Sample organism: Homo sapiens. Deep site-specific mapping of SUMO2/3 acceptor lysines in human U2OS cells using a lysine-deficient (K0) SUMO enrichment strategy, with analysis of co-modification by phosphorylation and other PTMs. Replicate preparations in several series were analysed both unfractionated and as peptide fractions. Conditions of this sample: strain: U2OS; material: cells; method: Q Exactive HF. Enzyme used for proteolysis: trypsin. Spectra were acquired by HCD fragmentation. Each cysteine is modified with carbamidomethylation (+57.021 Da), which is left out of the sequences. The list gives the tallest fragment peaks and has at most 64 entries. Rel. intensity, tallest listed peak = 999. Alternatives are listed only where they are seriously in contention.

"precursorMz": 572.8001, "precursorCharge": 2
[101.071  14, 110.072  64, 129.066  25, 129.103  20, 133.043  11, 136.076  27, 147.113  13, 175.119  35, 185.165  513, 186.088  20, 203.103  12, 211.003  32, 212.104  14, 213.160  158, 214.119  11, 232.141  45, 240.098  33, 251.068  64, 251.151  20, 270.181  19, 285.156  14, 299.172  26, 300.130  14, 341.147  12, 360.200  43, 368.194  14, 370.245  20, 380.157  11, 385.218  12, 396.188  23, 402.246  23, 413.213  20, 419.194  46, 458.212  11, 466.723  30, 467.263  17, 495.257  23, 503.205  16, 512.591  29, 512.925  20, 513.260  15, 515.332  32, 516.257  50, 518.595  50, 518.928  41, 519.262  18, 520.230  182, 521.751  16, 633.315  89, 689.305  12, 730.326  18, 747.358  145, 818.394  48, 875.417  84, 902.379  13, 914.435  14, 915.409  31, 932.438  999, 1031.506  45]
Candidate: LVGGANLCQGR
Probability correct: 0.99
Competing matches: -
Chemical formula: C46H81N17O15S; Share of listed intensity explained: 78%; Bond coverage: 10 of 10
What each peak is:
101.071,imm. Q
129.066,int GA
133.043,imm. C(cam)
175.119,y1
185.165,a2
186.088,int AN
213.160,b2
214.119,int VGG
232.141,y2
270.181,b3
285.156,int VGGA
299.172,int ANL
300.130,int GGAN
360.200,y3
458.212,y9-NH3^2
466.723,y9^2
495.257,b6-NH3
503.205,y4-NH3
516.257,y10^2
520.230,y4
633.315,y5
730.326,y6-NH3
747.358,y6
818.394,y7
875.417,y8
915.409,y9-NH3
932.438,y9
1031.506,y10